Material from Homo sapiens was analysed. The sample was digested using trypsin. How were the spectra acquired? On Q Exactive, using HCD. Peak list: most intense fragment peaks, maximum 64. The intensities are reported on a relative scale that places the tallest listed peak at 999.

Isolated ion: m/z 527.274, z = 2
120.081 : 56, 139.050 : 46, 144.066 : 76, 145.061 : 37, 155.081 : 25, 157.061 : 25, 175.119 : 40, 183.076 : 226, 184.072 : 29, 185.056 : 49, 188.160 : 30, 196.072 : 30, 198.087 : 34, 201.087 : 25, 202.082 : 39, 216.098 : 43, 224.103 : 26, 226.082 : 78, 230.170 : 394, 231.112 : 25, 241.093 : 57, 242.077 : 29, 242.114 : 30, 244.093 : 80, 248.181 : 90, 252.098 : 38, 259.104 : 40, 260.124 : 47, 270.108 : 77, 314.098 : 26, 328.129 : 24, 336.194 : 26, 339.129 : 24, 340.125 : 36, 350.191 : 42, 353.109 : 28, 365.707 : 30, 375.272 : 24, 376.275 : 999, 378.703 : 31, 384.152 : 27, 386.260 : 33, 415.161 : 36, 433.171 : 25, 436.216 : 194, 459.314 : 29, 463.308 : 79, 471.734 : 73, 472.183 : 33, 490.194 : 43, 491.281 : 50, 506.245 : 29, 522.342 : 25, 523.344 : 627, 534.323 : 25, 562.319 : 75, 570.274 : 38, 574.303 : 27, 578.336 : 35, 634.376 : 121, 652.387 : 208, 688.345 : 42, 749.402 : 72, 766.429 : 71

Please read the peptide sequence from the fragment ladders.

Precursor m/z 527.274 at 2+ works out to 1052.533 Da neutral mass.

Series: y; read from: C-terminus; start: water plus a proton (19.018):
y1 376.275: +357.257 = K(+229.16)
y2 523.344: +147.069 = F
y3 652.387: +129.043 = E
y4 766.429: +114.042 = N
Intact peptide (MH+) less the final y ion: 287.11 = a mass that would fit T + W

In the b series, reading runs from the N-terminus and begins at a proton (1.007):
b1 144.066: +143.059 = T with the terminal +42.01
b2 201.087: +57.021 = G

Given the precursor mass, the b ion at 201.087 and the y ion at 766.429 break bonds that are 87.03 apart: S

Assigned peptide [+42.0106]-TGSNEFK[+229.1629], theoretical mass 1052.534 Da.

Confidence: 0.99
Annotated peaks: 120.081 is imm. F; 144.066 is b1; 145.061 is int(GS); 183.076 is b2-H2O; 184.072 is int(SN-H2O); 201.087 is b2; 202.082 is int(SN); 216.098 is int(NE-CO); 226.082 is int(NE-H2O); 230.170 is cleaved tag; 241.093 is int(GSN-H2O); 244.093 is int(NE); 259.104 is int(GSN); 260.124 is a3; 270.108 is b3-H2O; 376.275 is y1; 384.152 is b4-H2O; 523.344 is y2; 634.376 is y3-H2O; 652.387 is y3; 749.402 is y4-NH3; 766.429 is y4